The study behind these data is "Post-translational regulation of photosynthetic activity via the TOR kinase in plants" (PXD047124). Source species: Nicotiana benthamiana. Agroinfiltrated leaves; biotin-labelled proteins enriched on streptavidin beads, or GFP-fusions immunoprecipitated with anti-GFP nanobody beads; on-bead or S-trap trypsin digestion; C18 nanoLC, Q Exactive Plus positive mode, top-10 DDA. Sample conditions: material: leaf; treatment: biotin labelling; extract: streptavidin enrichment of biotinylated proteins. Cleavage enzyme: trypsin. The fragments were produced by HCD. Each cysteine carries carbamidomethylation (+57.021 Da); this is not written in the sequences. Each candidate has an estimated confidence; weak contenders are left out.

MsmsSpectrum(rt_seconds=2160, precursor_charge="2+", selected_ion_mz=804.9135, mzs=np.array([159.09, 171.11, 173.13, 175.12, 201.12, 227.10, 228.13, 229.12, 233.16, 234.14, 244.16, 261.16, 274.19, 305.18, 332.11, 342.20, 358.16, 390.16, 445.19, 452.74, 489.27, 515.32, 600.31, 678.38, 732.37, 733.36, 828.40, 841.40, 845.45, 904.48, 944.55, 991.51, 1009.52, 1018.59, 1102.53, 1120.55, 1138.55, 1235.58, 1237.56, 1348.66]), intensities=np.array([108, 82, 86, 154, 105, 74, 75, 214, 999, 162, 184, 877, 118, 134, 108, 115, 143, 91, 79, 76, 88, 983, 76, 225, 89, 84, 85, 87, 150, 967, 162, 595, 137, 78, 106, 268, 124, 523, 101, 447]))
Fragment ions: a2 at 233.16; y5 at 515.32; y8 at 904.48; b2 at 261.16; y9 at 991.51; y11 at 1235.58; y12 at 1348.66; y10 at 1120.55; y6 at 678.38; int LD at 229.12; y2 at 234.14; y3 at 305.18; int LLD at 342.20; int DES at 332.11; int LD-CO at 201.12; int PEY at 390.16; b4 at 489.27; int LDES at 445.19; b5-H2O at 600.31; y8^2+ at 452.74; int PE at 227.10
Putative peptide: FLLDESPEYPLASK
Certainty: 0.99
Runners-up: none
PTMs: none
Formula: C75H113N15O24
Calculated monoisotopic mass: 1607.8083 Da
Precursor error: +2.6 ppm
Explained intensity: 77%
Bonds covered: 9 of 13
Order taken from the database: F1-L2, P7-E8, P10-L11, S13-K14